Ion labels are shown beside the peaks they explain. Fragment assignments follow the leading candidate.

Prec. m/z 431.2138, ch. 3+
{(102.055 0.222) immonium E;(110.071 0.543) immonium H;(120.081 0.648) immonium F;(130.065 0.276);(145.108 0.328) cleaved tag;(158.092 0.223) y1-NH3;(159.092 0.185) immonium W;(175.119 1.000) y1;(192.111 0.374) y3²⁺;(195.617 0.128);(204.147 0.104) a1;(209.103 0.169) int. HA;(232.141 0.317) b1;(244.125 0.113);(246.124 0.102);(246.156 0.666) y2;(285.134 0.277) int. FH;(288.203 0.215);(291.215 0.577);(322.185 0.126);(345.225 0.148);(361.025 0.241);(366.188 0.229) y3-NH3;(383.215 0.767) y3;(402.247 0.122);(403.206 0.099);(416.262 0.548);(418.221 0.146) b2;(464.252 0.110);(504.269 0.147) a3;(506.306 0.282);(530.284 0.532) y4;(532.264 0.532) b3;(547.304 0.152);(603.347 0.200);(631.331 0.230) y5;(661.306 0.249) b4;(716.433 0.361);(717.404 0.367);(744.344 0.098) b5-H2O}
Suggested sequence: (itraq4)-SWNETFHAR
Confidence in the match: 99%
PTMs: an iTRAQ 4-plex tag on the N-terminus
Elemental formula: C55[13C]3H82N17[15N]O16
Explained intensity: 66%
Cleavages seen: 8 of 8
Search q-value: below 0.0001
Source protein: ATP synthase peripheral stalk subunit d, mitochondrial (Atp5pd, Q9DCX2)
Taxon: Mus musculus
Stretches of unproven order: none

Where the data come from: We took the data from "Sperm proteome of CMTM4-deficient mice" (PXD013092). Source species: Mus musculus. Conditions of this sample: material: sperm; itraq mix: Cmtm4 knockout and wild type. The digest was prepared with trypsin. The measurements were made on Q Exactive.